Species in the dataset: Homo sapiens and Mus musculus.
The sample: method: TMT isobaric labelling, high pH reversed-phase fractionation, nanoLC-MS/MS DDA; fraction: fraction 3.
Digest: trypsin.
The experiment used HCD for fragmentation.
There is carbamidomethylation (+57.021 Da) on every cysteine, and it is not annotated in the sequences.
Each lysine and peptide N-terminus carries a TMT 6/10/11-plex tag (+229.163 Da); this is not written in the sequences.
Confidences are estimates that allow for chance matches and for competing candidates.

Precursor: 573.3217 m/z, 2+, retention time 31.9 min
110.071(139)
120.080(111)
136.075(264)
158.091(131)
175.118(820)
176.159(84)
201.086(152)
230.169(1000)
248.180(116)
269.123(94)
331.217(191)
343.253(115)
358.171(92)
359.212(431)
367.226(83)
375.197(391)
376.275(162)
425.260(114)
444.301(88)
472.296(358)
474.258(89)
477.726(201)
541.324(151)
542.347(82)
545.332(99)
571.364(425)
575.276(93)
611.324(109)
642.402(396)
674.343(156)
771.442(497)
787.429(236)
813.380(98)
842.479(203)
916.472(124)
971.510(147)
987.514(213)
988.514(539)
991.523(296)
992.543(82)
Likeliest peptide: EIVAEAER, probability 0.99
Mods: only the fixed ones
Intensity explained: 62%
Cleavages seen: 7 of 7
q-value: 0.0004
Stretches of unproven order: none
Peaks accounted for:
158.091 → y1-NH3
175.118 → y1
201.086 → int(AE)
230.169 → cleaved tag
331.217 → a1
358.171 → y3-NH3
359.212 → b1
375.197 → y3
444.301 → a2
472.296 → b2
571.364 → b3
575.276 → y5
642.402 → b4
674.343 → y6
771.442 → b5
787.429 → y7
842.479 → b6